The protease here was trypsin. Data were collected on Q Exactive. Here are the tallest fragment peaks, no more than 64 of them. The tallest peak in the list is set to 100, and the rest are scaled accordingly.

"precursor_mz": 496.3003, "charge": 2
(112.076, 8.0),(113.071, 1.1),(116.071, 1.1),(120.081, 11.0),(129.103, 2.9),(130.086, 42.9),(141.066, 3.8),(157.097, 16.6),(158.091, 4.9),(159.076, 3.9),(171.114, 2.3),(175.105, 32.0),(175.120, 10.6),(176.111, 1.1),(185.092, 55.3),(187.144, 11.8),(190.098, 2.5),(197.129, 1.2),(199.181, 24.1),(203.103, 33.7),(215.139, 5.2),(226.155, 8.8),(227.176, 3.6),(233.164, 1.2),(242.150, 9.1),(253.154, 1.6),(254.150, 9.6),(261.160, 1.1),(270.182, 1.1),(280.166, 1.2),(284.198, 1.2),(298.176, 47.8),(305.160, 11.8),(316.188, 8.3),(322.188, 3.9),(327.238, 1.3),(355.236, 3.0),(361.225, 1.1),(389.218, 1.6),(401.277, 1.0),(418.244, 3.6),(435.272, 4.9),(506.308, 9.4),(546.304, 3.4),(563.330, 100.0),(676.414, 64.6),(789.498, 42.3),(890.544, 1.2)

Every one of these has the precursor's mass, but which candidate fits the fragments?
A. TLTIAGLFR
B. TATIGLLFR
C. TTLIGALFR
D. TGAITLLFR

C: TTLIGALFR. Series b and y, matched ions: 8 for A, 4 for B, 10 for C and 5 for D.

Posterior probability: 0.99
Matched peaks: 563.330 is y5, 676.414 is y6, 185.092 is b2-H2O, 298.176 is b3-H2O, 789.498 is y7, 203.103 is b2, 175.105 is a2, 199.181 is int(LI-CO), 187.144 is int(TL-CO), 305.160 is y2-NH3, 120.081 is imm(F), 175.120 is y1, 506.308 is y4, 242.150 is int(IGA), 316.188 is b3, 215.139 is int(TL), 435.272 is y3, 158.091 is y1-NH3, 322.188 is y2, 227.176 is int(LI), 418.244 is y3-NH3, 546.304 is y5-NH3, 355.236 is int(LIGA), 171.114 is int(IG), 389.218 is int(GALF), 890.544 is y8, 233.164 is int(LF-CO), 197.129 is int(TL-H2O), 284.198 is int(LIG), 261.160 is int(LF)